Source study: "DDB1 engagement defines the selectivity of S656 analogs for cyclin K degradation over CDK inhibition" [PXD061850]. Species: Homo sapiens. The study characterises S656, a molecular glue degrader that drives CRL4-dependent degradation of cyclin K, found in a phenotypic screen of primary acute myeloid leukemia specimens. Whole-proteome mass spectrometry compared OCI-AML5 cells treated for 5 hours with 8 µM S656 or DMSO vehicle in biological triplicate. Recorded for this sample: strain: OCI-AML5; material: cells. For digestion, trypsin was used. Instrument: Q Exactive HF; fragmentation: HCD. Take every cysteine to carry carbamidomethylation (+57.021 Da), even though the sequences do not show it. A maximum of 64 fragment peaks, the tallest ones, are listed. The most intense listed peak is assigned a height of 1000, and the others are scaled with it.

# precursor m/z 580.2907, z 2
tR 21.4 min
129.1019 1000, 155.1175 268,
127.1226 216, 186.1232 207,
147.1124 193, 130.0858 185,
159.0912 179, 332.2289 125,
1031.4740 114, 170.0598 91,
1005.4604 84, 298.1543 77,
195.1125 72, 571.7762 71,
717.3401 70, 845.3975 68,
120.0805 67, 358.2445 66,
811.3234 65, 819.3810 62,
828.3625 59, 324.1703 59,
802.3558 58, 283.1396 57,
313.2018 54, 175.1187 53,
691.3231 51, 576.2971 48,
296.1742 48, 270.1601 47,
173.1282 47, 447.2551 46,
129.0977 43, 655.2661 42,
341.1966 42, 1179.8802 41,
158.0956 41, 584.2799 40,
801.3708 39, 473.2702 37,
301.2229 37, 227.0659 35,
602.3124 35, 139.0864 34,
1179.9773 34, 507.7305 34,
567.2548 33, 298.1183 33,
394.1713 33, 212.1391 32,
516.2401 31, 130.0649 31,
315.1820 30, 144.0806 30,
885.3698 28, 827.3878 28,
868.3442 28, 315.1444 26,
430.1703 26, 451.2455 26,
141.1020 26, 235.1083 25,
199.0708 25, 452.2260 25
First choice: [Delta:H(2)C(2)]-KWQDEDGKK
Estimated probability: 0.85
Mods: an acetaldehyde adduct on the N-terminus
Theoretical neutral mass: 1158.5669 Da
Error: -0.1 ppm
Bond coverage: 8 of 8
Species: Homo sapiens
Order taken from the database: none
Peak annotations:
ion	m/z
y1	147.1124
y3	332.2289
y4	447.2551
y5	576.2971
y6	691.3231
y7	819.3810
y8	1005.4604
b1	155.1175
b2	341.1966
b4	584.2799
b7	885.3698
y1-H2O	129.1019
y1-NH3	130.0858
y7-H2O	801.3708
y7-NH3	802.3558
b2-NH3	324.1703
b3-H2O	451.2455
b3-NH3	452.2260
b4-NH3	567.2548
b6-NH3	811.3234
b7-NH3	868.3442
a1	127.1226
a2	313.2018
prec-NH3++	571.7762
GK internal	186.1232
WQ internal	315.1444
WQD internal	430.1703
imm(W)	159.0912